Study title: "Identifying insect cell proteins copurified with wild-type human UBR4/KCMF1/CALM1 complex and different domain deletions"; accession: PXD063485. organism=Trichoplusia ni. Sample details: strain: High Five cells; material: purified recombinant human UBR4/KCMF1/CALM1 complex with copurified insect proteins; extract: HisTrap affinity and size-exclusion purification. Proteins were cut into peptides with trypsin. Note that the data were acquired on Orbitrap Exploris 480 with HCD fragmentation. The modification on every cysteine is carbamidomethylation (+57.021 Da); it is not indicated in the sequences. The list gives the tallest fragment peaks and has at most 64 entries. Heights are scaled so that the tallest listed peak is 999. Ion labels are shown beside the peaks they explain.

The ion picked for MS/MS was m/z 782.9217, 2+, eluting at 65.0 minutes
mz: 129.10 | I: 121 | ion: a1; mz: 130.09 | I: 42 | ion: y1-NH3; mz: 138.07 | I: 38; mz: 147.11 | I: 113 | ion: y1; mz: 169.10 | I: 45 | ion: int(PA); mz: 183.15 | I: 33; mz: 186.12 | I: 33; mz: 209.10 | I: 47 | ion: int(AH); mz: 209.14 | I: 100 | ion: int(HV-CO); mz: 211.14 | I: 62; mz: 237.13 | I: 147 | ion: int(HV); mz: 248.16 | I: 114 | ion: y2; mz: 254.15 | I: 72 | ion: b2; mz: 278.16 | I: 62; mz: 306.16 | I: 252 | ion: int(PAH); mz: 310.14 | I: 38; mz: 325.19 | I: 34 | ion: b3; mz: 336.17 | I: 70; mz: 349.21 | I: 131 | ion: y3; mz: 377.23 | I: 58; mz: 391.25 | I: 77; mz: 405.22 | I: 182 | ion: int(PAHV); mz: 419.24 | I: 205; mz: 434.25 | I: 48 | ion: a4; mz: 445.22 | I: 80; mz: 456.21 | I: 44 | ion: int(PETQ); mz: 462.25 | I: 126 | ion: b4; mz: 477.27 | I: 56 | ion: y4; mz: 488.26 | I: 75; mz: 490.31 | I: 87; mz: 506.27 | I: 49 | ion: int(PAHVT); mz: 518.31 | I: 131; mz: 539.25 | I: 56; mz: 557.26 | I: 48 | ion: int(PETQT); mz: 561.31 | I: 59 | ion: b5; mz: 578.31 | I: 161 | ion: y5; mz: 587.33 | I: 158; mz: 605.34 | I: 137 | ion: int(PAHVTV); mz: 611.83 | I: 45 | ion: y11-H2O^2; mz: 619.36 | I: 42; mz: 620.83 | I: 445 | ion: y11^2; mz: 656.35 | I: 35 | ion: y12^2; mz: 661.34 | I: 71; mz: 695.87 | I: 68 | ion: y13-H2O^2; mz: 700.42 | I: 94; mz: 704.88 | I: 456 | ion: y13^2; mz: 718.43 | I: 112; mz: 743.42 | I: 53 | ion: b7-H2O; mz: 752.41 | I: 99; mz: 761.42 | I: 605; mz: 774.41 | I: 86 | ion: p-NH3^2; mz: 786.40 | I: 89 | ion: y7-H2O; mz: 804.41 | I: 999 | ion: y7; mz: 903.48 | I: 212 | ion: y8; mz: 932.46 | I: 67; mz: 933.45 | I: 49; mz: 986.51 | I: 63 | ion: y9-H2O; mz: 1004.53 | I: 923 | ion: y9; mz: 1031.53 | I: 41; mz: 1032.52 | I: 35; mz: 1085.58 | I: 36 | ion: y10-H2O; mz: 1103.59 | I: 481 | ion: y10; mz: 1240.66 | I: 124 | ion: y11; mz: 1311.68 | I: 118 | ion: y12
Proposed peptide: (carb)-LPAHVTVPETQTTK
Est. probability: 80%
Other possibilities: none found
Precursor neutral mass: 1563.829 Da